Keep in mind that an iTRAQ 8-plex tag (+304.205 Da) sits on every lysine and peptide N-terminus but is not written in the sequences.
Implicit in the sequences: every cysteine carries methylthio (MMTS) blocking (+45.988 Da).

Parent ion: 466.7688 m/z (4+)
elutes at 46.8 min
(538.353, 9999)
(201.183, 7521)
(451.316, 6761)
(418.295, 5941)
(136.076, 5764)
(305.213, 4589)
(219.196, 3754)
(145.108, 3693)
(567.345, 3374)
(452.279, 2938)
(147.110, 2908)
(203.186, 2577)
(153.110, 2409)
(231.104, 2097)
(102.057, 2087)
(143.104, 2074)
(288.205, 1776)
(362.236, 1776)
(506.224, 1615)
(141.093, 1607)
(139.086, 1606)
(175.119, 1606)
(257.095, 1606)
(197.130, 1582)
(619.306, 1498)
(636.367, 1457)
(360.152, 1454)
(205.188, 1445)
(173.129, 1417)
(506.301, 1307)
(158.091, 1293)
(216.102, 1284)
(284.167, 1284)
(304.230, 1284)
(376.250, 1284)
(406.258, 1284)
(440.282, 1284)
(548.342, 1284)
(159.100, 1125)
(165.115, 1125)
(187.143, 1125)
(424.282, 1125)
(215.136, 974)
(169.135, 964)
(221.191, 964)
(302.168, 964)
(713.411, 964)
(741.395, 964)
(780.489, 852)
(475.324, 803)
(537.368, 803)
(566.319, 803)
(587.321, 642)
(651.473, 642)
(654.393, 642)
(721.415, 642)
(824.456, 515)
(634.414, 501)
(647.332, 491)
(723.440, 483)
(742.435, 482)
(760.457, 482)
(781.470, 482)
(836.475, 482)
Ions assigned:
y1 +K	451.32
y2 +S	538.35
y4 +EI	780.49
b2 +YV	567.35
b4 +SS	741.40
y3-NH3	634.41
b3-H2O	636.37
b5-H2O	836.48
a1	440.28
a4	713.41
int. SLT	302.17
Imm-E	102.06
Imm-Y	136.08
intact tag	305.21
Best candidate: YVSSLTEEISK [99%]
Formula: C69[13C]14H138N18[15N]2O27
Theoretical neutral mass: 1863.0451 Da
Error: +0.5 ppm
Bonds covered: 5 of 10
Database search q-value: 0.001
Taxon: Homo sapiens

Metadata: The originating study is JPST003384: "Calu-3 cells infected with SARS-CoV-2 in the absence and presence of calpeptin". This one is from Homo sapiens. Cell lysate proteins digested and fractionated (apparently cation exchange, CEX fractions); 85 min LC gradient on a TripleTOF 5600. Experimental condition: strain: Calu-3; material: cells. Proteolytic enzyme: trypsin. What were the spectra measured on? TripleTOF 5600.